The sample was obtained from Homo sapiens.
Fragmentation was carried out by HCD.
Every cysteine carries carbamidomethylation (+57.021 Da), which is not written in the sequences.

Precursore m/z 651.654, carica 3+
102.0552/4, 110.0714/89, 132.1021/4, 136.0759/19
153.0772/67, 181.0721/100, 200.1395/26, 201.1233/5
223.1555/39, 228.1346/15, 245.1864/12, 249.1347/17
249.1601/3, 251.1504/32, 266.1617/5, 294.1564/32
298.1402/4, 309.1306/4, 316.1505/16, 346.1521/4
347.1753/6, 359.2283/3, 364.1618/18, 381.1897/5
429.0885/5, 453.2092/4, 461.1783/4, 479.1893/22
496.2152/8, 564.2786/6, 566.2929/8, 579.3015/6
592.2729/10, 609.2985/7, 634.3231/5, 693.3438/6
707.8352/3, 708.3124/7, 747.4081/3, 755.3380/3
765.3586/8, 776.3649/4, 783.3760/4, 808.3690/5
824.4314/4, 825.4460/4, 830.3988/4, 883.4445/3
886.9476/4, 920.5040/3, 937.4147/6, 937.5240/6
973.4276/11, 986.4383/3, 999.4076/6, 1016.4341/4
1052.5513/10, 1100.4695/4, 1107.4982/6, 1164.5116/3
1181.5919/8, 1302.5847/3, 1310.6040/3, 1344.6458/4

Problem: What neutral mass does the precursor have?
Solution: (m/z − 1.00728) × 3 = 1951.940 Da.

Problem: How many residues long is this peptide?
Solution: It contains 16 residues.

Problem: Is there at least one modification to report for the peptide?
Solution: Yes: carbamylation on the N-terminus.

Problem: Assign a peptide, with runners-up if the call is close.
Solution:
#1 (carb)-HISDLYEDLRDGHNLI, 99%

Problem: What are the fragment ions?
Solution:
ion	m/z
immonium E	102.0552
immonium H	110.0714
y1	132.1021
immonium Y	136.0759
a1	153.0772
b1	181.0721
internal NL-CO	200.1395
internal IS	201.1233
internal NL	228.1346
y2	245.1864
a2	266.1617
b2	294.1564
internal ISD-H2O	298.1402
internal GHN	309.1306
internal ISD	316.1505
y3	359.2283
b3	381.1897
b4	496.2152
b5	609.2985
y7	824.4314
y14++	830.3988
y15++	886.9476
y8-NH3	920.5040
y8	937.5240
b8	1016.4341
y9	1052.5513
y10	1181.5919
y11	1344.6458

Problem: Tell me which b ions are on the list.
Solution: b1, b2, b3, b4, b5 and b8.

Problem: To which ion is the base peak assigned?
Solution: For m/z 181.0721, the assignment is b1: the first residue (H), charge 1+.

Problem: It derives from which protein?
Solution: Plectin (PLEC, Q15149), residues 199 to 214.